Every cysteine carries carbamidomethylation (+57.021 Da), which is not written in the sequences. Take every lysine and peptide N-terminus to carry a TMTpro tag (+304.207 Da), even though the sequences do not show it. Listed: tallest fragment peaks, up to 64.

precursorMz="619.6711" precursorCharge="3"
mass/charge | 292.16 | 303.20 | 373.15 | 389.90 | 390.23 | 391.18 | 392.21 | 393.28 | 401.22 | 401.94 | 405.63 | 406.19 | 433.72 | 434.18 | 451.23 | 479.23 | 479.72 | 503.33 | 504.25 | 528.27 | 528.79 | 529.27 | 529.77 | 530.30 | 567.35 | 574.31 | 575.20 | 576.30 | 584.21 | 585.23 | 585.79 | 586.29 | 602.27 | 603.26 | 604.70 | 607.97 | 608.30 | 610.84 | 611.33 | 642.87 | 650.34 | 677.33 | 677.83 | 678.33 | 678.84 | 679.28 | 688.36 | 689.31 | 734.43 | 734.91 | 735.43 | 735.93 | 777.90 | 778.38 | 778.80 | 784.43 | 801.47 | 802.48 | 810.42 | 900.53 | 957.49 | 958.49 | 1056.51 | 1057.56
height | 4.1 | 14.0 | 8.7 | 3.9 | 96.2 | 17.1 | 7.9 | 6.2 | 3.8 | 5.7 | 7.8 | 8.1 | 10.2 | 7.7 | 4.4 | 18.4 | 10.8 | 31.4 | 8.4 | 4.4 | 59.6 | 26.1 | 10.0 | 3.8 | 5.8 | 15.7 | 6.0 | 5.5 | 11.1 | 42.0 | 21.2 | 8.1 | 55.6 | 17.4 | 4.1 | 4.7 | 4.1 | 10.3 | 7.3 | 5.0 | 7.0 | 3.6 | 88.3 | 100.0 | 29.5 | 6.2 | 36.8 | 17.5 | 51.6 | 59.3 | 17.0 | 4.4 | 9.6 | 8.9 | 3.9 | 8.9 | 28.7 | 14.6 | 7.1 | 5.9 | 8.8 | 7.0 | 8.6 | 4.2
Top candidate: TPFCFVINALSQR
P(correct): 99%
Modifications: only the fixed ones | Precursor mass error: -1.3 ppm | Share of listed intensity explained: 53% | Protein match: Pleckstrin homology domain-containing family A member 2 (PLEKHA2, Q9HB19) | Precursor neutral mass: 1855.991 Da
Fragment matches: 303.20 y2, 373.15 y3-NH3, 390.23 y3, 391.18 y3 isotope, 401.22 y7++, 406.19 b1, 503.33 y4 or b2, 528.79 b6++, 574.31 y5, 575.20 y5 isotope, 585.23 b7++, 650.34 b3, 677.83 y11++ or b9++, 688.36 y6, 689.31 y6 isotope, 734.43 b10++, 777.90 b11++, 784.43 y7-NH3, 801.47 y7, 802.48 y7 isotope, 810.42 b4, 900.53 y8, 957.49 b5, 1056.51 b6, 1057.56 b6 isotope

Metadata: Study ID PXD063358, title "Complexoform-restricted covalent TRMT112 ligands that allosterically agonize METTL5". Sample from Homo sapiens. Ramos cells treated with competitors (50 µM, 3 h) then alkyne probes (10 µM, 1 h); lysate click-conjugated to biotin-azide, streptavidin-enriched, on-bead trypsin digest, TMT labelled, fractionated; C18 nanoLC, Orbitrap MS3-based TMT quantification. Recorded for this sample: strain: Ramos; material: cells; extract: streptavidin enrichment of probe-labelled proteins (protein-directed ABPP); method: TMT multiplex, MS3, Orbitrap; multiplexed conditions: DMSO or competitors FWG-1A, FWG-1B, FWG-2A, FWG-2B (50 µM, 3 h) followed by alkyne probes FWG-3A, FWG-3B, FWG-4A, FWG-4B (10 µM, 1 h); fraction: 03. The sample was digested using trypsin. Tandem mass spectra were obtained by CID. Fragment tolerance: 0.5 m/z.